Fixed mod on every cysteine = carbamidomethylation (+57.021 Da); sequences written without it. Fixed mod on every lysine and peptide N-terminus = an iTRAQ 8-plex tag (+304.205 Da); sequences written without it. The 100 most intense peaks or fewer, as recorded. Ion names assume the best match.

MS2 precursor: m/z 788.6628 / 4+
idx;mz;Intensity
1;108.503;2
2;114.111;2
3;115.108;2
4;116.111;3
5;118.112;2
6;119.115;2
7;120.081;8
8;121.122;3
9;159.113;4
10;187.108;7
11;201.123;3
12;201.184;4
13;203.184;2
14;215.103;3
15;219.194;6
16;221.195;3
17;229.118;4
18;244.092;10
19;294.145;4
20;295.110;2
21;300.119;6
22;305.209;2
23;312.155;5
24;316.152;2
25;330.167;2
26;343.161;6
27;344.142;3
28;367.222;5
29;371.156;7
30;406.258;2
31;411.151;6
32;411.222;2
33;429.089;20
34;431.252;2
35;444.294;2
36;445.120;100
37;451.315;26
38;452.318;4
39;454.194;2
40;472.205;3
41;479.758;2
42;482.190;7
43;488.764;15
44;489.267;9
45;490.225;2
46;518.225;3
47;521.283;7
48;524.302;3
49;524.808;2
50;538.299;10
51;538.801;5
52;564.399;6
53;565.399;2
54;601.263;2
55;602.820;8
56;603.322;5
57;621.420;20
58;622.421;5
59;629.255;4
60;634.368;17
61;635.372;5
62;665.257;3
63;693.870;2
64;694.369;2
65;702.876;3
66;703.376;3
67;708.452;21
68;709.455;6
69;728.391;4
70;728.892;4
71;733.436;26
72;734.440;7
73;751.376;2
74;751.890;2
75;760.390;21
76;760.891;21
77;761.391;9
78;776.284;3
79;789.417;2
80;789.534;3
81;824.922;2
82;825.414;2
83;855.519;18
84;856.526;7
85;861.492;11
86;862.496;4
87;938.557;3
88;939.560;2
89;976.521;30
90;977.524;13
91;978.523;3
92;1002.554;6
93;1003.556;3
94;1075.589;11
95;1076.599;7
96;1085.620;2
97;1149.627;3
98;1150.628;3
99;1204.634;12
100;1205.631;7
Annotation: 451.315 [y1+ +K], 564.399 [y2+ +L], 621.420 [y3+ +G], 708.452 [y4+ +S], 855.519 [y5+ +F], 1002.554 [y6+ +M(ox)], 1149.627 [y7+ +F], 760.390 [y11++], 406.258 [b1+ +T], 521.283 [b2+ +D], 634.368 [b3+ +L], 733.436 [b4+ +V], 861.492 [b5+ +Q], 976.521 [b6+ +D], 1075.589 [b7+ +V], 1204.634 [b8+ +E], 938.557 [y6-CH4SO+], 1085.620 [y7-CH4SO+], 728.391 [y11-CH4SO++], 751.376 [y11-H2O++], 159.113 [int(SV-CO)], 187.108 [int(SV)], 201.123 [int(IS)], 215.103 [int(DV)], 229.118 [int(DL)], 244.092 [int(QD)], 295.110 [int(FM(ox))], 300.119 [int(PSD)], 312.155 [int(EIS-H2O)], 316.152 [int(SVE)], 330.167 [int(EIS)], 343.161 [int(VQD)], 344.142 [int(DVE)], 371.156 [int(PSDA)], 472.205 [int(QDVE)], 518.225 [int(PSDAF)], 665.257 [int(PSDAFM(ox))], 305.209 [cleaved tag], 114.111 [reporter], 115.108 [reporter], 116.111 [reporter], 118.112 [reporter], 119.115 [reporter], 121.122 [reporter], 452.318 [y1+ M+1], 565.399 [y2+ M+1], 622.421 [y3+ M+1], 635.372 [b3+ M+1], 709.455 [y4+ M+1], 728.892 [y11-CH4SO++ M+1], 734.440 [b4+ M+1], 751.890 [y11-H2O++ M+1], 760.891 [y11++ M+1], 761.391 [y11++ M+2], 856.526 [y5+ M+1], 862.496 [b5+ M+1], 939.560 [y6-CH4SO+ M+1], 977.524 [b6+ M+1], 978.523 [b6+ M+2], 1003.556 [y6+ M+1], 1076.599 [b7+ M+1], 1150.628 [y7+ M+1], 1205.631 [b8+ M+1]
Plausible peptides:
  TDLVQDVEISVEPSDAFM(ox)FSGLK (very high, 99%)
Mods: oxidation on M18 | Formula: C126[13C]14H223N31[15N]2O46S | Theoretical neutral mass: 3150.6256 Da | Matched intensity: 63% | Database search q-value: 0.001 | From protein: Trafficking protein particle complex subunit 11 (Trappc11, D3ZHI8) | Position in protein: 1040-1062 | Measured neutral mass: 3150.622 Da

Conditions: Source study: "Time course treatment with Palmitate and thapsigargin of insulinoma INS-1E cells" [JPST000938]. The material is from Rattus rattus. Sample details: material: INS-1E insulinoma cells; strain: INS-1E. The protease used was trypsin. The instrument was LTQ Orbitrap Velos, and the fragmentation method was HCD.